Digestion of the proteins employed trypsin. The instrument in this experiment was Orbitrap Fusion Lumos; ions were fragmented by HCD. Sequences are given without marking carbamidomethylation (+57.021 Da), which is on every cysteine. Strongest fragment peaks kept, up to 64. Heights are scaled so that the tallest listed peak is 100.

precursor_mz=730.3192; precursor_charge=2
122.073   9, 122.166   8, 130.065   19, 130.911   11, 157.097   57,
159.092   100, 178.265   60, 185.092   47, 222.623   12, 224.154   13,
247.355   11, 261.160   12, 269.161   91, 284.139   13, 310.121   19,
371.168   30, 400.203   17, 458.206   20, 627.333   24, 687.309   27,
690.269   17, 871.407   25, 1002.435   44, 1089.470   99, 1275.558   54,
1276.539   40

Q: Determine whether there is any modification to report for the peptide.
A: No, none.

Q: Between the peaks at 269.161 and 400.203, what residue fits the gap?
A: Delta = 131.042; match: methionine (M) (residue mass 131.040).

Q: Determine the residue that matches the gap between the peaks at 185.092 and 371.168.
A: The observed gap, 186.076, agrees with the residue mass of tryptophan (W), 186.079.

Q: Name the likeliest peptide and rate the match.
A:
  SPWSMDENLMHI (confident)

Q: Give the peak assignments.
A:
m/z 157.097: a2
m/z 159.092: imm. W
m/z 185.092: b2
m/z 269.161: y2
m/z 284.139: internal PW
m/z 371.168: b3
m/z 400.203: y3
m/z 458.206: b4
m/z 627.333: y5
m/z 871.407: y7
m/z 1002.435: y8
m/z 1089.470: y9
m/z 1275.558: y10

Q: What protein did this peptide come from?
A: Argininosuccinate synthase (Ass1, P16460), residues 177 to 188.

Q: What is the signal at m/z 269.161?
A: For m/z 269.161, the assignment is y2: the last 2 residues (HI), charge 1+.

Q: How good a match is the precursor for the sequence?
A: Using the theoretical m/z of 730.3209, one obtains an error of -2.3 ppm.

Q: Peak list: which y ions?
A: y2, y3, y5, y7, y8, y9 and y10.